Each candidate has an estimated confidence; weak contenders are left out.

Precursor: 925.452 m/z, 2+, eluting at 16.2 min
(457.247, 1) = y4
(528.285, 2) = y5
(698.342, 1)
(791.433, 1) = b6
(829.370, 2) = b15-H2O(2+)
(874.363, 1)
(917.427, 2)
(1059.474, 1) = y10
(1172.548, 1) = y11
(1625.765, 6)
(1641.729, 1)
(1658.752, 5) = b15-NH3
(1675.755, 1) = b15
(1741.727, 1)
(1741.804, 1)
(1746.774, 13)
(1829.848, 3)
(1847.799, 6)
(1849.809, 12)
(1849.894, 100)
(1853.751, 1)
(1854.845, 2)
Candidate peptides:
* K[Carbamidomethyl]VEYTLGEESEAPGQR - long shot
* [Carbamidomethyl]-KVEYTLGEESEAPGQR - long shot
* KVE[Carbamidomethyl]YTLGEESEAPGQR - long shot
These differ only in where the modification sits.
Measured neutral mass: 1848.889 Da

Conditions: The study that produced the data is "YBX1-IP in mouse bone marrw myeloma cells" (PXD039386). The sample derives from Mus musculus. Conditions of this sample: material: bone marrow myeloma cells; treatment: immunoprecipitation with anti-YBX1 antibody; extract: YBX1 immunoprecipitate, in-gel trypsin digest. For digestion, trypsin was used. Recorded with CID fragmentation (instrument: Q Exactive HF).